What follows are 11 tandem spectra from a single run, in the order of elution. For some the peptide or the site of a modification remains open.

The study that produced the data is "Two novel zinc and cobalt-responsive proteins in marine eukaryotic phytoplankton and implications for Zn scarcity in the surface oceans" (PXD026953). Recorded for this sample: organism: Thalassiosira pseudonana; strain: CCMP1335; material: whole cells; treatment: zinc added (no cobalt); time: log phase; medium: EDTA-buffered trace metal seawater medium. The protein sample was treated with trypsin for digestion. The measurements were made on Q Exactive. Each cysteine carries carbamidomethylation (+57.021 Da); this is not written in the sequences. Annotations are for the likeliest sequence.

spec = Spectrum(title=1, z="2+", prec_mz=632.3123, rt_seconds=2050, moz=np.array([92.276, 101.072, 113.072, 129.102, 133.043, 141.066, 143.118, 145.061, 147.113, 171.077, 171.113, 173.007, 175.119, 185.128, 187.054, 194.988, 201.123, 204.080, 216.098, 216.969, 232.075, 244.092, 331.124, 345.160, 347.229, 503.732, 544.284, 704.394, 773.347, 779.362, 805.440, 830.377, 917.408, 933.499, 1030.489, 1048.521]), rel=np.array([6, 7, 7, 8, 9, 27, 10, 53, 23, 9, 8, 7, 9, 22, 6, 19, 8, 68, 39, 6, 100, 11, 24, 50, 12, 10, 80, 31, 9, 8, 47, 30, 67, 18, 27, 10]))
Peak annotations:
mz,ion
147.113,y(1)
347.229,y(3)
704.394,y(7)
805.440,y(8)
933.499,y(9)
1048.521,y(10)
145.061,b(2)
216.098,b(3)
331.124,b(4)
129.102,y(1)-H2O
244.092,internal GAD
101.072,immonium Q
Rank 1: SGADQTSQAASIK 0.99
Residues the ladder does not order: S1-G2, S7-A10, S11-I12
Likely interfering peptide: CAISGNDPNTGR [z=2] - y(1) 175.119, b(2) 232.075, b(3) 345.160, y(5) 544.284, y(8) 830.377, y(9) 917.408, y(10) 1030.489

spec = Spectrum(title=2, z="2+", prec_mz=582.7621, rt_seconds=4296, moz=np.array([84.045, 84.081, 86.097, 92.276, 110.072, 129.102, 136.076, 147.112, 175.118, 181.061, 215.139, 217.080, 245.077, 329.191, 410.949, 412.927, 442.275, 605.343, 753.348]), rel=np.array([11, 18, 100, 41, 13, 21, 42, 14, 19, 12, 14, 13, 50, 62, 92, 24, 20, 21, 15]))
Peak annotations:
mz,ion
175.118,y(1)
329.191,y(3)
442.275,y(4)
605.343,y(5)
245.077,b(2)
217.080,a(2)
84.045,immonium E-H2O
86.097,immonium L/I
136.076,immonium Y
Rank 1: EDADEYLGPR 0.99
Residues the ladder does not order: E1-D2, A3-E5, G8-P9

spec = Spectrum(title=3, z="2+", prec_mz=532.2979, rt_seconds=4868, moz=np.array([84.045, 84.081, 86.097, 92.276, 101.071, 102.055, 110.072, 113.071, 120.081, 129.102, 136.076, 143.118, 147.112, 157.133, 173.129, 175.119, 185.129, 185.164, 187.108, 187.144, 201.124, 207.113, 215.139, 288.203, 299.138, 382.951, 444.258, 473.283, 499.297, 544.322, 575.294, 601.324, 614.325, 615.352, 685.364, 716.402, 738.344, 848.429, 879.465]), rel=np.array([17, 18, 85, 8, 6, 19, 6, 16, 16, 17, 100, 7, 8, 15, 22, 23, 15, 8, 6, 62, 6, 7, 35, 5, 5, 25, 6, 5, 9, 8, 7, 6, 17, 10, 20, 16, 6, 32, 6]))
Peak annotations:
mz,ion
175.119,y(1)
288.203,y(2)
473.283,y(4)
544.322,y(5)
615.352,y(6)
716.402,y(7)
879.465,y(8)
185.129,b(2)
157.133,a(2)
84.045,immonium Q-NH3
86.097,immonium L/I
101.071,immonium Q
136.076,immonium Y
Rank 1: ALYTAAGQLR 0.99
Residues the ladder does not order: A1-L2, G7-Q8

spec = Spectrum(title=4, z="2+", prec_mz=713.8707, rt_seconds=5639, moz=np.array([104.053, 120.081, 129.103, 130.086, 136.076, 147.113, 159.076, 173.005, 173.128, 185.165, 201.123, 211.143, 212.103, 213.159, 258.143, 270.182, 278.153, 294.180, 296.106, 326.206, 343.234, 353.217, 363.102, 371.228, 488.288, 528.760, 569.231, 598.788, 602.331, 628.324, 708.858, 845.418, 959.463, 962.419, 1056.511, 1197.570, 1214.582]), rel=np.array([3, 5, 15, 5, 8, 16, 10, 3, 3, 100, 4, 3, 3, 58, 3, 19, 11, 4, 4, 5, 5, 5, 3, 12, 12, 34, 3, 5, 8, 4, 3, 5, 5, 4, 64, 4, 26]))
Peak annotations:
mz,ion
147.113,y(1)
278.153,y(2)
488.288,y(4)
602.331,y(5)
845.418,y(7)
959.463,y(8)
1056.511,y(9)
528.760,y(9)²⁺
1214.582,y(11)
213.159,b(2)
270.182,b(3)
371.228,b(4)
129.103,y(1)-H2O
130.086,y(1)-NH3
598.788,y(11)-H2O²⁺
353.217,b(4)-H2O
185.165,a(2)
343.234,a(4)
159.076,internal GT
211.143,internal PL
212.103,internal PN
258.143,internal VGT
569.231,internal PNQDN
104.053,immonium M
Rank 1: LVGTPNQDNPLMK 0.98
Residues the ladder does not order: L1-V2, Q7-D8, P10-L11

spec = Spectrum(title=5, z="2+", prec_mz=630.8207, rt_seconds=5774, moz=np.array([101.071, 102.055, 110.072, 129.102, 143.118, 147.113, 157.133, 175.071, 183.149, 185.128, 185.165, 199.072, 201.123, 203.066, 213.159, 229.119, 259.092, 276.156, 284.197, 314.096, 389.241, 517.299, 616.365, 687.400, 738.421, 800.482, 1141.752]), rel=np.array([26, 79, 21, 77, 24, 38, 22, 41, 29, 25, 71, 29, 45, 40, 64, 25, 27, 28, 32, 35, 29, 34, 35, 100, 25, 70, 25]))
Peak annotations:
mz,ion
147.113,y(1)
276.156,y(2)
389.241,y(3)
517.299,y(4)
616.365,y(5)
687.400,y(6)
800.482,y(7)
203.066,b(2)
129.102,y(1)-H2O
314.096,b(3)-H2O
175.071,a(2)
157.133,internal LA-CO
185.128,internal LA
259.092,internal EE
284.197,internal LAV
101.071,immonium Q
102.055,immonium E
Rank 1: DSEELAVQLEK 0.99
Residues the ladder does not order: D1-S2

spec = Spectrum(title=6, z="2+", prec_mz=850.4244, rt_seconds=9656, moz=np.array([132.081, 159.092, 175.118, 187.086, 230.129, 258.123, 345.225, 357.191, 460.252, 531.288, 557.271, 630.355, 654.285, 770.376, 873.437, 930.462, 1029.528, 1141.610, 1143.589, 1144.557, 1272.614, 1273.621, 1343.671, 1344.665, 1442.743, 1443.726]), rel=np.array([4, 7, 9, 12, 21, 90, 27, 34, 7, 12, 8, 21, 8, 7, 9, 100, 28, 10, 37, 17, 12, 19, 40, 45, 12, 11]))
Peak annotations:
mz,ion
175.118,y(1)
345.225,y(3)
460.252,y(4)
531.288,y(5)
630.355,y(6)
873.437,y(8)
930.462,y(9)
1029.528,y(10)
1272.614,y(12)
258.123,b(2)
357.191,b(3)
557.271,b(5)
770.376,b(7)
654.285,b(6)-NH3
230.129,a(2)
159.092,immonium W
Rank 1: AWVAENVGQDVADAVR 0.99
Residues the ladder does not order: A1-W2, Q9-D10, A14-V15

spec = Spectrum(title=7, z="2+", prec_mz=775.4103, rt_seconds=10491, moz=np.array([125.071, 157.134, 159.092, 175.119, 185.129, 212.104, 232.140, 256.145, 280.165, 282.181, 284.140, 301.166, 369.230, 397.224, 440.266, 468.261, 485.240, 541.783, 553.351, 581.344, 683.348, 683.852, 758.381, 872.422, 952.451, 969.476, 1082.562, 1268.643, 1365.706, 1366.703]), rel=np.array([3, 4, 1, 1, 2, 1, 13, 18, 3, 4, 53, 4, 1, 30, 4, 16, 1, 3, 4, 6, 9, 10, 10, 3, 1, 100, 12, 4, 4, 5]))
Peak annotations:
mz,ion
175.119,y(1)
232.140,y(2)
758.381,y(7)
872.422,y(8)
969.476,y(9)
485.240,y(9)²⁺
1082.562,y(10)
541.783,y(10)²⁺
1268.643,y(11)
1365.706,y(12)
683.348,y(12)²⁺
185.129,b(2)
282.181,b(3)
468.261,b(4)
581.344,b(5)
952.451,y(9)-NH3
157.134,a(2)
440.266,a(4)
553.351,a(5)
212.104,internal PN
256.145,internal PW-CO
284.140,internal PW
397.224,internal LPW
159.092,immonium W
683.852,y(12)²⁺ M+1
1366.703,y(12) M+1
Rank 1: ALPWLPNPSNLDGR 0.99
Residues the ladder does not order: A1-L2, P8-D12

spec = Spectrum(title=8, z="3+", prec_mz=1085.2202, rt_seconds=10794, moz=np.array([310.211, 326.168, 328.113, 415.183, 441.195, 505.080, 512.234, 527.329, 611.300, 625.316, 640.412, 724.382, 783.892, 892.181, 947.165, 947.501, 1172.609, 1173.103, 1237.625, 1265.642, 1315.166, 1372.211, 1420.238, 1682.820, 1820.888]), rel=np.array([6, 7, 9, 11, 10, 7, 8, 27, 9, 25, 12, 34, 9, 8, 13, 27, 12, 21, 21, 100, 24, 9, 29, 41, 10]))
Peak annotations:
mz,ion
527.329,y(5)
640.412,y(6)
1682.820,y(16)
1172.609,y(23)²⁺
1265.642,y(25)²⁺
1315.166,y(26)²⁺
1420.238,y(28)²⁺
415.183,b(4)
512.234,b(5)
625.316,b(6)
724.382,b(7)
310.211,internal PLV
326.168,internal DPL
328.113,internal DDP
441.195,internal LDDP
1173.103,y(23)²⁺ M+1
Rank 1: ALDDPLVGEGGVVLVHPTCGPTQADDIPGVVR 0.90
Residues the ladder does not order: A1-D4, G8-E9, G10-H16, P17-D26, P28-R32

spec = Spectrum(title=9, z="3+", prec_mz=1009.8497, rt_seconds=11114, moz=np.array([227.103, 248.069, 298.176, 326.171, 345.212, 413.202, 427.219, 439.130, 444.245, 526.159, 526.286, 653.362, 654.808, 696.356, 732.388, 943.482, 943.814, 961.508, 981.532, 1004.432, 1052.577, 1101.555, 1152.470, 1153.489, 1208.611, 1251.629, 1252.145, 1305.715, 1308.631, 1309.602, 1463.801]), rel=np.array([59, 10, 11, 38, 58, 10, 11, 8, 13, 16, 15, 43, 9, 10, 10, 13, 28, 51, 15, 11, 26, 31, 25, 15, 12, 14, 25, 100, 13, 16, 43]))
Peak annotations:
mz,ion
345.212,y(3)
981.532,y(9)
1052.577,y(10)
1305.715,y(13)
653.362,y(13)²⁺
1251.629,y(24)²⁺
298.176,b(3)
427.219,b(4)
526.286,b(5)
696.356,b(7)-H2O
227.103,internal PE
248.069,internal SC
326.171,internal PEV
413.202,internal SPEV
439.130,internal CYD
526.159,internal SCYD
Rank 1: LSPEVSTLSCYDIVGTPGVAADLSHIPTK 0.90
Residues the ladder does not order: L1-P3, S6-T16, P17-V19, A21-I26, P27-K29

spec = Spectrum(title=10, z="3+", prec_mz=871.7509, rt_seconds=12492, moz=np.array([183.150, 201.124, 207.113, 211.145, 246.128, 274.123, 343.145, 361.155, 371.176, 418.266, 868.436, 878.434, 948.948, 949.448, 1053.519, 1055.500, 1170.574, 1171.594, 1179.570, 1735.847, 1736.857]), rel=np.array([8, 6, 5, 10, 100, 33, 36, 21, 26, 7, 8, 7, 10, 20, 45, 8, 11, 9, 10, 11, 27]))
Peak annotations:
mz,ion
418.266,y(4)
1735.847,y(15)
868.436,y(15)²⁺
1053.519,y(18)²⁺
1170.574,y(20)²⁺
274.123,b(2)
361.155,b(3)
201.124,y(4)-NH3²⁺
343.145,b(3)-H2O
246.128,a(2)
183.150,internal PL-CO
211.145,internal PL
371.176,internal PLC
Rank 1: CISFPLCPVGLDYDKWEDLTGK 0.60; something unlisted 0.40

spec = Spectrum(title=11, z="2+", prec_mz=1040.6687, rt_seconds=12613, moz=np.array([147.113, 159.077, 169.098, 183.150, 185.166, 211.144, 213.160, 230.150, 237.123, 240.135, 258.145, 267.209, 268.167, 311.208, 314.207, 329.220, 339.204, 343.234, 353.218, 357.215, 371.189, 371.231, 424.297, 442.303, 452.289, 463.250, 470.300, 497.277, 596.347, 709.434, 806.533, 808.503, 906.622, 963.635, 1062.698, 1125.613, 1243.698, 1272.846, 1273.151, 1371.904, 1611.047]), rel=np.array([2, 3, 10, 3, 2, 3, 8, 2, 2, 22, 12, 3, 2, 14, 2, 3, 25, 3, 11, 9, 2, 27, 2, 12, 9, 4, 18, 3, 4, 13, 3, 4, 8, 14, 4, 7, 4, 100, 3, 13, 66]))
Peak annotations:
mz,ion
906.622,y(8)
963.635,y(9)
1062.698,y(10)
1272.846,y(12)
1371.904,y(13)
1611.047,y(16)
213.160,b(2)
314.207,b(3)
371.231,b(4)
470.300,b(5)
709.434,b(8)
808.503,b(9)
353.218,b(4)-H2O
452.289,b(5)-H2O
185.166,a(2)
343.234,a(4)
442.303,a(5)
159.077,internal TG
169.098,internal PA
183.150,internal PI-CO
211.144,internal PI
240.135,internal PAA
258.145,internal VTG
268.167,internal VPA
339.204,internal VPAA
357.215,internal VTGV
Rank 1: IVTGVPAAVPIVGPPLVLVLR 0.90
Residues the ladder does not order: I1-V2, P6-A8, P10-I11, P14-R21